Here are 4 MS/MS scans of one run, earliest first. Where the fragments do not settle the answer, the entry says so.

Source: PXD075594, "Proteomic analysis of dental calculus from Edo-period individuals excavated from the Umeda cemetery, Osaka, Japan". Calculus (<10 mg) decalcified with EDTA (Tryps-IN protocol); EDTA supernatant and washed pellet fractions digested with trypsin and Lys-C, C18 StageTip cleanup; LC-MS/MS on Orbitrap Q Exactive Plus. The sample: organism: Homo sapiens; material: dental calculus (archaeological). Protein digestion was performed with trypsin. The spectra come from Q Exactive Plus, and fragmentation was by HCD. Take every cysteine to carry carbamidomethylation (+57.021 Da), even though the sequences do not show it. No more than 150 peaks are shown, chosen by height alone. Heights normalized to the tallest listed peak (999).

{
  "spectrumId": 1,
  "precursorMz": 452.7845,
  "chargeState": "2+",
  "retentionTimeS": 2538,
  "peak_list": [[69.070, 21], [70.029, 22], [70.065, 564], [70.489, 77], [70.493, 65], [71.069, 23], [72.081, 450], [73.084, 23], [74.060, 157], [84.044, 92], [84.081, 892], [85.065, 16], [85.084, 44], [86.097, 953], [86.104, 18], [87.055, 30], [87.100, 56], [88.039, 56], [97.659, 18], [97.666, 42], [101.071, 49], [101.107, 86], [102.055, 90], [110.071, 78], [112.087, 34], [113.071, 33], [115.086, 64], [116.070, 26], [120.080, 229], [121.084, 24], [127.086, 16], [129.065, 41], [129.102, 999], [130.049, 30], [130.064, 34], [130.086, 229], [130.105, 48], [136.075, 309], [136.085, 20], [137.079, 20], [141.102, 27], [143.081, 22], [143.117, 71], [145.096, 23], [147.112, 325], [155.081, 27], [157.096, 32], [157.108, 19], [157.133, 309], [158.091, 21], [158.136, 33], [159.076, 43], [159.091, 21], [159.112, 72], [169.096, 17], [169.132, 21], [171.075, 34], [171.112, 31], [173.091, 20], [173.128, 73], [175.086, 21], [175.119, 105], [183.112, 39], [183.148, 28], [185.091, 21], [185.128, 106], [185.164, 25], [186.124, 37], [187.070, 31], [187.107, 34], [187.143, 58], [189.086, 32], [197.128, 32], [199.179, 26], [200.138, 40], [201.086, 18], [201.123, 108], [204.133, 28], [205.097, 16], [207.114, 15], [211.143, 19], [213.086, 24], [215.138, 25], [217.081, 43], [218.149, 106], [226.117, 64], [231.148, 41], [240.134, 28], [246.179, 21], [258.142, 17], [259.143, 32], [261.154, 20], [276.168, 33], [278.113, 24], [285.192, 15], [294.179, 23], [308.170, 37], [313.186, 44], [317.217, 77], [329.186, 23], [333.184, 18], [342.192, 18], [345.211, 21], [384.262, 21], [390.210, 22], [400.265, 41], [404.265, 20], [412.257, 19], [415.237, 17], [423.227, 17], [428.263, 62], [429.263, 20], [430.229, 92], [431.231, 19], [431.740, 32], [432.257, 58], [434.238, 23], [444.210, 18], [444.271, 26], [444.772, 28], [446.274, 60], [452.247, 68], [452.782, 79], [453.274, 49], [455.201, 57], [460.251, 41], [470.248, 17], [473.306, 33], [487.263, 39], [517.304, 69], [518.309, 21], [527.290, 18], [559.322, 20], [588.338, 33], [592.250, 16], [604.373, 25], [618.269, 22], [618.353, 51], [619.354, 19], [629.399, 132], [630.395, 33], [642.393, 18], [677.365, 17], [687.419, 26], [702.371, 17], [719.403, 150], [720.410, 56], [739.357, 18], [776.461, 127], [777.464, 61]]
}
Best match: unidentified

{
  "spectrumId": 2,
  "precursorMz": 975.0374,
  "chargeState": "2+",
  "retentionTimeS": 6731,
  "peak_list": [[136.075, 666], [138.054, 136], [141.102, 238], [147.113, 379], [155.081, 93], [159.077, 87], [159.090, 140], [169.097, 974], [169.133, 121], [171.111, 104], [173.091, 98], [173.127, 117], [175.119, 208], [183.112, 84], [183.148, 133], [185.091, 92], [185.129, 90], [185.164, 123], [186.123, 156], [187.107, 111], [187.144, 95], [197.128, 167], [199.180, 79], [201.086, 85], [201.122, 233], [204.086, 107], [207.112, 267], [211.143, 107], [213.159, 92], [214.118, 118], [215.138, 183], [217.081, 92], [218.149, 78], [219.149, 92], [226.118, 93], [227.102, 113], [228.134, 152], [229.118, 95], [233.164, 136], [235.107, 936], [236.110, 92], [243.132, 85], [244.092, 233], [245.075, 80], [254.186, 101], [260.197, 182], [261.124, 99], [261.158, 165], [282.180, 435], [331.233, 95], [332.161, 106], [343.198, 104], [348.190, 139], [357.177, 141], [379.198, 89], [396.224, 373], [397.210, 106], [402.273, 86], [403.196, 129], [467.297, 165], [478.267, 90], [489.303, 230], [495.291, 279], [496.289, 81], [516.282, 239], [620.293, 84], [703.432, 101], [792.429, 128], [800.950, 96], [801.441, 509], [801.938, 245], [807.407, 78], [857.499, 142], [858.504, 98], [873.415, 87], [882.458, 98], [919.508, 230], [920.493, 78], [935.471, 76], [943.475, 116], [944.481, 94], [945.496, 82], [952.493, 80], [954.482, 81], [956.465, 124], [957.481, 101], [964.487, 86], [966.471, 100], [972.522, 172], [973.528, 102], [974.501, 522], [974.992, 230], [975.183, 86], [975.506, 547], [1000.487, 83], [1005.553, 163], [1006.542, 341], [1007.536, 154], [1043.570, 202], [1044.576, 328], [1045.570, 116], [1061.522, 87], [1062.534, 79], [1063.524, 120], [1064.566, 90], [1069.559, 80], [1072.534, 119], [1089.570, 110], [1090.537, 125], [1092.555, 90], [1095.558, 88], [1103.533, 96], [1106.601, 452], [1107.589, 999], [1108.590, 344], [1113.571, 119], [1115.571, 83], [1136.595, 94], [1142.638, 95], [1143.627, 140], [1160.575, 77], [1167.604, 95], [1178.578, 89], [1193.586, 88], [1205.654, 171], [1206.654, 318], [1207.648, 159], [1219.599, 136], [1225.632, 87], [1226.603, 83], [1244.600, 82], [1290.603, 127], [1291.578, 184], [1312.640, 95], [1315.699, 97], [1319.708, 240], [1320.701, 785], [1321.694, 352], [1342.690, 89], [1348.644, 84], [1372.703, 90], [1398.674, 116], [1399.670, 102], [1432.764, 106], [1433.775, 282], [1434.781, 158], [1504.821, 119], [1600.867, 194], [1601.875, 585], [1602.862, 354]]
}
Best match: YAIPAINVTSSQ[Deamidated]TLSAALK
Confidence: 98%
Modified residues: deamidation on Q12
Cleavages seen: 15 of 18
Stretches of unproven order: Y1-A2, S11-Q12, T13-L14
Fragment annotation:
Y immonium 136.08
y1 147.11
a2 207.11
b2 235.11
b2 isotope 236.11
y2 260.20
AIP internal 282.18
y3 331.23
LSAA internal 343.20
b3 348.19
PAIN internal 396.22
y4 402.27
y5 489.30
PAINV internal 495.29
PAINV internal isotope 496.29
b5 516.28
y7 703.43
y16-H2O++ 792.43
y16++ 801.44
y16++ isotope 801.94
y9 919.51
y10 1006.54
y10 isotope 1007.54
y11-H2O 1089.57
y11 1107.59
y11 isotope 1108.59
y12 1206.65
y12 isotope 1207.65
y13 1320.70
y13 isotope 1321.69
y14 1433.78
y14 isotope 1434.78
y15 1504.82
y16 1601.88

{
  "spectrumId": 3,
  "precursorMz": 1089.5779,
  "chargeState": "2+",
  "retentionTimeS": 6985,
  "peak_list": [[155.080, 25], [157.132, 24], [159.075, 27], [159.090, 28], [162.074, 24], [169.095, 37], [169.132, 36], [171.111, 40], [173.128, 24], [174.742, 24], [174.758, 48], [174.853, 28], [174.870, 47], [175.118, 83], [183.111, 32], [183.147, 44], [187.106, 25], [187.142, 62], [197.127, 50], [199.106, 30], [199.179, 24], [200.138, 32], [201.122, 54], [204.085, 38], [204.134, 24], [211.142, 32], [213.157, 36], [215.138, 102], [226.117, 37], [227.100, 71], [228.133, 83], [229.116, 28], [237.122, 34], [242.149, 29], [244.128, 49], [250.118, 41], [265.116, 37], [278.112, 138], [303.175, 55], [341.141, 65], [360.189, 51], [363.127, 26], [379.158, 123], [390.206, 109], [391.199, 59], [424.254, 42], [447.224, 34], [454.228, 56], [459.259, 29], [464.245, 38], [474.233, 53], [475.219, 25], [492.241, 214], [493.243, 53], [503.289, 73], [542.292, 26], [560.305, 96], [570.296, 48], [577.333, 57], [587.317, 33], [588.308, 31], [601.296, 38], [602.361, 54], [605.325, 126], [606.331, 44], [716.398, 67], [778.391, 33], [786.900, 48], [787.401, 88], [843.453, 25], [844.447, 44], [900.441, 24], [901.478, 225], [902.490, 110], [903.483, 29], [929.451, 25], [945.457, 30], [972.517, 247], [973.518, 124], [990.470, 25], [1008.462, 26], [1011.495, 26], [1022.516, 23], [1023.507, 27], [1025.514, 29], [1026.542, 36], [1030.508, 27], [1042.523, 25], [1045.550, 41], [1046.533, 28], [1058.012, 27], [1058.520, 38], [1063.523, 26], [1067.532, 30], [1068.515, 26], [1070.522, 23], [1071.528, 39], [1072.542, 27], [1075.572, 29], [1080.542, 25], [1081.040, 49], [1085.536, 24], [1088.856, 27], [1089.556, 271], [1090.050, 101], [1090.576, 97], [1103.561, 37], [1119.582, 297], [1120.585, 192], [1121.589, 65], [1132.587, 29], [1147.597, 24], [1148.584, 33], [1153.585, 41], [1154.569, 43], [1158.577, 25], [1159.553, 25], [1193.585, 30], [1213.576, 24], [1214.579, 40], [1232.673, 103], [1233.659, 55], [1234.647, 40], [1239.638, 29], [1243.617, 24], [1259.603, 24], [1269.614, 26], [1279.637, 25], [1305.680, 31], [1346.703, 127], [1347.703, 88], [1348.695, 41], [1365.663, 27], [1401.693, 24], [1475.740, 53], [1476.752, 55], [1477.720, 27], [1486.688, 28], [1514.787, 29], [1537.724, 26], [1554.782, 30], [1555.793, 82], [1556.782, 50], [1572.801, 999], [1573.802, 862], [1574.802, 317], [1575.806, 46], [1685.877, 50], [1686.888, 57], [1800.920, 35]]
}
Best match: LTYNLPQ[Deamidated]NLFAGQNVLSGAR isolated at M+1
Confidence: 85%
Modified residues: deamidation on Q7
Cleavages seen: 16 of 19
Stretches of unproven order: L1-T2, Y3-N4, G18-A19
Fragment annotation:
LS-CO internal 173.13
y1 175.12
LS-H2O internal 183.11
LP-CO internal 183.15
a2 187.14
b2-H2O 197.13
PQ[Deamidated]-CO internal 199.11
NL-CO internal 200.14
LS internal 201.12
LP internal 211.14
VL internal 213.16
b2 215.14
PQ[Deamidated] internal 227.10
NL internal 228.13
TY-CO internal 237.12
YN-CO internal 250.12
TY internal 265.12
YN internal 278.11
y3 303.18
PQ[Deamidated]N internal 341.14
b3-H2O 360.19
TYN internal 379.16
y4 390.21
NLPQ[Deamidated] internal 454.23
a4 464.25
b4-H2O 474.23
b4-NH3 475.22
b4 492.24
b4 isotope 493.24
y5 503.29
a5 577.33
b5-H2O 587.32
b5-NH3 588.31
PQ[Deamidated]NLF internal 601.30
y6 602.36
b5 605.33
b5 isotope 606.33
y7 716.40
y15-NH3++ 778.39
y15++ 786.90
y15++ isotope 787.40
y16++ 843.45
y8 844.45
y9 901.48
b8 945.46
y10 972.52
y10 isotope 973.52
y19-H2O++ 1023.51
precursor-NH3++ 1080.54
precursor-NH3++ isotope 1081.04
y11 1119.58
y11 isotope 1120.59
y11 2nd isotope 1121.59
y12 1232.67
b11-NH3 1259.60
y13 1346.70
y13 isotope 1347.70
y13 2nd isotope 1348.70
y14 1475.74
y14 isotope 1476.75
y15-H2O 1554.78
y15-NH3 1555.79
y15 1572.80
y15 isotope 1573.80
y15 2nd isotope 1574.80
y15 3rd isotope 1575.81
y16 1685.88
y16 isotope 1686.89

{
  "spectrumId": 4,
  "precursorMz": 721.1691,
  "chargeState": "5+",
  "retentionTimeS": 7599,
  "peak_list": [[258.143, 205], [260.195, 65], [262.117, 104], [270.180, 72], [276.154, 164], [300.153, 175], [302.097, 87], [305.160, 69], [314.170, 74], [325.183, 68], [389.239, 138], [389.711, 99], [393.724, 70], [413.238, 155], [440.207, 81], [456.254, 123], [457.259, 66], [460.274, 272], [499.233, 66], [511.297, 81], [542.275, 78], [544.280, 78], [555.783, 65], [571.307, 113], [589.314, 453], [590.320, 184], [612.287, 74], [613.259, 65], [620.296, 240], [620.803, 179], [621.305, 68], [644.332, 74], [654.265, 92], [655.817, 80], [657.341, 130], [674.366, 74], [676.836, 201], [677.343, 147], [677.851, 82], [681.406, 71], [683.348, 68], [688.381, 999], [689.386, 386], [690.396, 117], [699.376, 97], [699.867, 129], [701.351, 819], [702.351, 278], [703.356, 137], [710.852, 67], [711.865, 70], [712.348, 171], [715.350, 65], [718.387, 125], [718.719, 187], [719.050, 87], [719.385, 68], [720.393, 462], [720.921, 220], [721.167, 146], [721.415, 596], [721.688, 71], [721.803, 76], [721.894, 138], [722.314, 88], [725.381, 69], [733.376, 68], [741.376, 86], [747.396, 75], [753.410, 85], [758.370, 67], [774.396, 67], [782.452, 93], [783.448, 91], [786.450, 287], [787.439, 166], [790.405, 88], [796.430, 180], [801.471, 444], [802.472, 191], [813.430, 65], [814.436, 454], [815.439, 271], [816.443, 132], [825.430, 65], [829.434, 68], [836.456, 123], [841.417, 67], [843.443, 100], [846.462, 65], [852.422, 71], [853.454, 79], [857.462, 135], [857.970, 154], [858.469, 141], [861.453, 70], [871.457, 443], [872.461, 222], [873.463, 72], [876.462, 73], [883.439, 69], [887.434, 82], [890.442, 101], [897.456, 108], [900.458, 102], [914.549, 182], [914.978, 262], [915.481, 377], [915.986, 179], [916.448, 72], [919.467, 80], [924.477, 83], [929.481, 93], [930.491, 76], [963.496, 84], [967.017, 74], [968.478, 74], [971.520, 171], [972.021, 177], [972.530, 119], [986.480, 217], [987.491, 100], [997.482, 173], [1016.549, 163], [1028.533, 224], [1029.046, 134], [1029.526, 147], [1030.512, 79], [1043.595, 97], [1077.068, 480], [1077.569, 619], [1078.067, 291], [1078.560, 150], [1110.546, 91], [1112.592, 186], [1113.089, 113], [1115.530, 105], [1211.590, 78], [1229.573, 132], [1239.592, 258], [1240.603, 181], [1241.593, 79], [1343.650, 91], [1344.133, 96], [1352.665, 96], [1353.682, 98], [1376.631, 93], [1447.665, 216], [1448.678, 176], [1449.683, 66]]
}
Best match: ERGLSTGLGDEGGFAPNLDSNREALELIVEAIEK isolated at M+2
Confidence: 99%
Modified residues: none
Cleavages seen: 22 of 33
Stretches of unproven order: E1-L4, S5-T6, S20-L25, E33-K34
Fragment annotation:
y2-H2O 258.14
GGF internal 262.12
y2 276.15
VEA internal 300.15
GDE internal 302.10
EAL internal 314.17
PNL internal 325.18
y3 389.24
IVEA internal 413.24
b4 456.25
b4 isotope 457.26
y4 460.27
y5-H2O 571.31
y5 589.31
y5 isotope 590.32
b6 644.33
b7-H2O 683.35
y6 688.38
y6 isotope 689.39
y6 2nd isotope 690.40
b7 701.35
b7 isotope 702.35
b7 2nd isotope 703.36
y19+++ 718.39
y19+++ isotope 718.72
y19+++ 2nd isotope 719.05
y19+++ 3rd isotope 719.39
b8-H2O 796.43
y7 801.47
y7 isotope 802.47
b8 814.44
b8 isotope 815.44
b8 2nd isotope 816.44
b9-H2O 853.45
y15++ 857.46
y15++ isotope 857.97
y15++ 2nd isotope 858.47
b9 871.46
b9 isotope 872.46
b9 2nd isotope 873.46
y8 914.55
y16++ 914.98
y16++ isotope 915.48
y16++ 2nd isotope 915.99
b10-H2O 968.48
y17++ 971.52
y17++ isotope 972.02
y17++ 2nd isotope 972.53
b10 986.48
b10 isotope 987.49
y18++ 1028.53
y9 1043.60
y19++ 1077.07
y19++ isotope 1077.57
y19++ 2nd isotope 1078.07
y19++ 3rd isotope 1078.56
y20++ 1112.59
y20++ isotope 1113.09
b11 1115.53
b13 1229.57
b26++ 1343.65
b14 1376.63
b15 1447.67
b15 isotope 1448.68
b15 2nd isotope 1449.68